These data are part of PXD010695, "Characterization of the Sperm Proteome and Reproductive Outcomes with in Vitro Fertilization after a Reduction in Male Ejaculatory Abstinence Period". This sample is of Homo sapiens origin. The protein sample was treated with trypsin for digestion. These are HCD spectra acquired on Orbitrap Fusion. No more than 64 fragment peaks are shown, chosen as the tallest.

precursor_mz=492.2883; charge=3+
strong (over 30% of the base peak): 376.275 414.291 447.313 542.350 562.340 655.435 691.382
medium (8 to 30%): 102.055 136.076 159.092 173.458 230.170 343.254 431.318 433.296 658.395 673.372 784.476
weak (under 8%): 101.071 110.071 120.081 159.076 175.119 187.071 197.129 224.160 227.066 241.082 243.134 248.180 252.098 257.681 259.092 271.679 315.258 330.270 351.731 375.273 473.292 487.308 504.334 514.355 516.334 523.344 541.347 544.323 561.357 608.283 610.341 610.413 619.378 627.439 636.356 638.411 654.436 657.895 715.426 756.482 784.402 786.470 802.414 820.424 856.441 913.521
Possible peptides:
  (tmt)-LAQLEEN(deam)AK(tmt) (0.99)
Modifications: a TMT 6/10/11-plex tag on the N-terminus, deamidation on N7 and a TMT 6/10/11-plex tag on K9; Monoisotopic mass: 1473.8445 Da; Error: -0.9 ppm; Backbone bonds with an ion: 8 of 8; Protein's organism: Homo sapiens; Measured neutral mass: 1473.843 Da
Fragment matches: 376.28 (y1) | 447.31 (y2) | 224.16 (y2++) | 562.34 (y3) | 691.38 (y4) | 820.42 (y5) | 343.25 (b1) | 414.29 (b2) | 542.35 (b3) | 655.44 (b4) | 784.48 (b5) | 913.52 (b6) | 673.37 (y4-H2O) | 802.41 (y5-H2O) | 638.41 (b4-NH3) | 315.26 (a1) | 514.36 (a3) | 627.44 (a4) | 756.48 (a5) | 159.08 (N(deam)A-CO internal) | 187.07 (N(deam)A internal) | 241.08 (EE-H2O internal) | 243.13 (LE internal) | 259.09 (EE internal) | 101.07 (Q immonium) | 102.06 (E immonium) | 230.17 (whole tag)